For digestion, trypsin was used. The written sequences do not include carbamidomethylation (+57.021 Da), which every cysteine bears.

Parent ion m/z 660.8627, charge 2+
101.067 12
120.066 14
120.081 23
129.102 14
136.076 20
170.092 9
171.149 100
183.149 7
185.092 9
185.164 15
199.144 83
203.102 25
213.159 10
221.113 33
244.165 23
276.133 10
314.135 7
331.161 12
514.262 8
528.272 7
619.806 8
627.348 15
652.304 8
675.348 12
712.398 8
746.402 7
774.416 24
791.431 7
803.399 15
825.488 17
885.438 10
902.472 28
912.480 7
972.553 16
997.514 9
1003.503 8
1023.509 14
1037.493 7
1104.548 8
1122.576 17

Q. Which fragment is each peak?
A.
ion	m/z
y1	120.066
imm F	120.081
a2	171.149
b2	199.144
y2-H2O	203.102
y2	221.113
internal FQ	276.133
y3-H2O	331.161
b7	712.398
b8	825.488
b9	972.553
y9	1023.509
y10	1122.576

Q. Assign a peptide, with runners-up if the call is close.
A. VVVGNKDLFQTT - 99%

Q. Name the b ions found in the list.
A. b2, b7, b8 and b9.

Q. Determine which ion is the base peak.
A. The m/z 171.149 peak is a2, meaning the first 2 residues (VV), charge 1+, minus CO.

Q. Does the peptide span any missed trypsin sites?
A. After K6; 1 in total.